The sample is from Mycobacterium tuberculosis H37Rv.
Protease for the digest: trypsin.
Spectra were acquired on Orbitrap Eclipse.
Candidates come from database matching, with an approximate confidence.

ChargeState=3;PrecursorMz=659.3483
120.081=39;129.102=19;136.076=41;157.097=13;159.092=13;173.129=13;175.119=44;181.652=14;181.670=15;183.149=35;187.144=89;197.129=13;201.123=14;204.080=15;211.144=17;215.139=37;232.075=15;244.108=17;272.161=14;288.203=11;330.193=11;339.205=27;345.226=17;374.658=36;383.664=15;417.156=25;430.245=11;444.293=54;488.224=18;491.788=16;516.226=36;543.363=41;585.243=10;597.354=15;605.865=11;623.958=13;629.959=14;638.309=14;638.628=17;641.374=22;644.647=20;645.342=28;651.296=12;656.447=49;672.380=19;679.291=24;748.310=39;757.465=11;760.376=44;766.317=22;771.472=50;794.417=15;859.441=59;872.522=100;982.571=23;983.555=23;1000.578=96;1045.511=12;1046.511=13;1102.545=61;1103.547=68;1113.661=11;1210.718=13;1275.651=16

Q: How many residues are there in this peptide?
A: Length: 19 residues.

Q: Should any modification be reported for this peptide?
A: Yes; carbamidomethylation on C1.

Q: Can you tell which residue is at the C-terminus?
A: Arginine, written R.

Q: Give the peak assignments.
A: y1 +R (175.119), y3 +AV (345.226), y4 +V (444.293), y5 +V (543.363), y6 +L (656.447), y7 +D (771.472), y8 +T (872.522), y9 +Q (1000.578), y10 +I (1113.661), y11 +P (1210.718), y11++ (605.865), b2 +C[Carbamidomethyl]A (232.075), b5 +GGA (417.156), b6 +V (516.226), b7 +Y (679.291), b8 +S (766.317), y9-H2O (982.571), y9-NH3 (983.555), y9-H2O++ (491.788), y11-NH3++ (597.354), b8-H2O (748.310), a2 (204.080), a7 (651.296), internal PI-CO (183.149), internal PI (211.144), internal PIQ (339.205), Imm-Y (136.076)

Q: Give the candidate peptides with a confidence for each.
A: {"C[Carbamidomethyl]AGGAVYSPIQTDLVVAVR": "secure, 99%"}

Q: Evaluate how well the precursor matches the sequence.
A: By calculation the m/z is 659.3472, which means an error of +1.7 ppm.

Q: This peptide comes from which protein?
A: Biotin-dependent long chain acyl-coenzyme A carboxylase beta4 subunit (accD4, O53578), residues 172 to 190.